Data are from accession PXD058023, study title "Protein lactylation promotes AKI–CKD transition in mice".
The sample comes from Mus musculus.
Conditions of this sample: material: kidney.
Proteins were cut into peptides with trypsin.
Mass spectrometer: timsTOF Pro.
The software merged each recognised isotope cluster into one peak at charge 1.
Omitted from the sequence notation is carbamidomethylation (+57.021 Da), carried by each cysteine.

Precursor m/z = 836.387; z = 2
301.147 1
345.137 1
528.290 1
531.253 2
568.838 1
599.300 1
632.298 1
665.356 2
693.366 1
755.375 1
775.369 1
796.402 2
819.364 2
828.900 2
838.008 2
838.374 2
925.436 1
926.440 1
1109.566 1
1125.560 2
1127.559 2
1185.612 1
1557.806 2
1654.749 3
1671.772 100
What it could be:
1. DTQAMK(+72.02)EMHFHPK [0.40]
Peak annotations: prec+ = 1671.772; y6+ = 796.402; y8+ = 1125.560; y5+ = 665.356; b3+ = 345.137; y7+ = 925.436; y4+ = 528.290